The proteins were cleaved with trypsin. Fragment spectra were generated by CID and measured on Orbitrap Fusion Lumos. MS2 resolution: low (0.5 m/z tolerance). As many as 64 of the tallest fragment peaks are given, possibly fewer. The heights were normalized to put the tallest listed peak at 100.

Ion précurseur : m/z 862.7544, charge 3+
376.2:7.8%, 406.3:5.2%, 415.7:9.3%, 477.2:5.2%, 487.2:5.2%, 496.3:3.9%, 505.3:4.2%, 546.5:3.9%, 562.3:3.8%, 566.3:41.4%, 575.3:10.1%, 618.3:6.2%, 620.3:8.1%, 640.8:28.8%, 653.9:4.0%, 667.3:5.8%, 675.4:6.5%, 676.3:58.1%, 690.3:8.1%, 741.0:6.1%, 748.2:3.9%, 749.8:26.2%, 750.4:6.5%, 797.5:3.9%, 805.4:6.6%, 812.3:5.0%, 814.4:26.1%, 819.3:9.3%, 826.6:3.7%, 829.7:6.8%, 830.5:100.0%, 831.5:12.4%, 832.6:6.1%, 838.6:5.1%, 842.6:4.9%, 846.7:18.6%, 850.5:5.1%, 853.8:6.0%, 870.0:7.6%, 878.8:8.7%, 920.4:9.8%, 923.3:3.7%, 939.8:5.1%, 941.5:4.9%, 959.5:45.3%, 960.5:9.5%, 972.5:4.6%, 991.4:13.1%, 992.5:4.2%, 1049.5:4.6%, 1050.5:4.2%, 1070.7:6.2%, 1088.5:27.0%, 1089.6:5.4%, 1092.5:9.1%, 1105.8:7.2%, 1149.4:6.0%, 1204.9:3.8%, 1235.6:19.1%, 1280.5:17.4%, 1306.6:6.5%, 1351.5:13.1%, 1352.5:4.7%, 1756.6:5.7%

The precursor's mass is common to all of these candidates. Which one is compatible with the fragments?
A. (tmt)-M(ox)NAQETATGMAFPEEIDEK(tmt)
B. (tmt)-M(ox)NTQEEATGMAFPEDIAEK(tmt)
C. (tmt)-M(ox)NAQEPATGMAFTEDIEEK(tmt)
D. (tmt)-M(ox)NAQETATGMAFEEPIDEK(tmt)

(tmt)-M(ox)NAQETATGMAFEEPIDEK(tmt) (D).

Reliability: 99%
Ion assignments: y5 830.5, b11^2 676.3, y6 959.5, b9-H2O^2 566.3, b10^2 640.8, y7 1088.5, b12^2 749.8, b13^2 814.4, y8 1235.6, b10 1280.5, b7 991.4, b11 1351.5, y5 iso1 831.5, b9^2 575.3, b6 920.4, y6 iso1 960.5, y5^2 415.7, b5 819.3, b8 1092.5, b14^2 878.8, b4 690.3, y3 620.3, y1 376.2, b13-H2O^2 805.4, y9 1306.6, y8^2 618.3, b12-H2O^2 741.0, b9 1149.4, b11-H2O^2 667.3, b14 1756.6, y7 iso1 1089.6, y2-H2O 487.2, y5-H2O 812.3, y6-H2O 941.5, b11 iso1 1352.5, y2 505.3, b7 iso1 992.5, y9^2 653.9, b3 562.3